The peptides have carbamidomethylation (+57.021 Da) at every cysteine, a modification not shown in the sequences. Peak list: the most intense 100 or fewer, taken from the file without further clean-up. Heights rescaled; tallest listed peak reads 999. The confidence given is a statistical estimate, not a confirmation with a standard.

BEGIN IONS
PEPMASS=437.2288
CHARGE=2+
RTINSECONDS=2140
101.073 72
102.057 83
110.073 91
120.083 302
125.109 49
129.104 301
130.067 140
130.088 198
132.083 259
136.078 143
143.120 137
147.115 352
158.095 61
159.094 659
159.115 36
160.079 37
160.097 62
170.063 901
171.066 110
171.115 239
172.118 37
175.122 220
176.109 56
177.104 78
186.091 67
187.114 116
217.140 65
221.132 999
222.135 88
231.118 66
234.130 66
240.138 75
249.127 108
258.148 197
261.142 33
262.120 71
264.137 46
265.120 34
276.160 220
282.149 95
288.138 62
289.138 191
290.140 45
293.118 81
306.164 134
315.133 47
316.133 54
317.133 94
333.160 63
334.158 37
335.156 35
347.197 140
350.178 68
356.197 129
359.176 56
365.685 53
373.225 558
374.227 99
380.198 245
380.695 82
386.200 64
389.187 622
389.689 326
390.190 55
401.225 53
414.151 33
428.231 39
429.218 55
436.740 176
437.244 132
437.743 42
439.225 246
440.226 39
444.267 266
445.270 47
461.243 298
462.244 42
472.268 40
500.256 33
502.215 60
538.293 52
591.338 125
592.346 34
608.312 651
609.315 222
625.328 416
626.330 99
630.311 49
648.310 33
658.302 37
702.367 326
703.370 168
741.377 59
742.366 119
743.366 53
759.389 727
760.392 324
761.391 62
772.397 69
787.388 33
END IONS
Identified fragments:
| m/z | ion |
|---|---|
| 221.132 | a2 |
| 625.328 | y5 |
| 147.115 | y1 |
| 120.083 | imm. F |
| 129.104 | y1-H2O |
| 439.225 | y3 |
| 276.160 | y2 |
| 130.088 | y1-NH3 |
| 258.148 | y2-H2O |
| 136.078 | imm. Y |
| 249.127 | b2 |
| 626.330 | y5 iso1 |
| 222.135 | a2 iso1 |
| 102.057 | imm. E |
| 772.397 | y6 |
| 350.178 | internal SVY |
| 231.118 | b2-H2O |
| 538.293 | y4 |
| 440.226 | y3 iso1 |
Match: TFSVYEK - secure
Modifications: none
Theoretical neutral mass: 872.4280 Da
Precursor mass error: +17.2 ppm
Share of listed intensity explained: 26%
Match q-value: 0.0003
Source protein: 3-dehydroquinate synthase (aroB, A0A1D2LLQ3)
Residues: 79-85
Protein's organism: Brochothrix thermosphacta
Measured neutral mass: 872.443 Da
Order not shown by the fragments: none

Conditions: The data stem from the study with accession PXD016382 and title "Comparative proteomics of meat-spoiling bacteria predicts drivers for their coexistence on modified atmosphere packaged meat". Sample details: material: bacterial cells; medium: meat simulation medium; time: exponential growth phase. The sample was digested using trypsin. Recorded with HCD fragmentation (instrument: Q Exactive HF-X).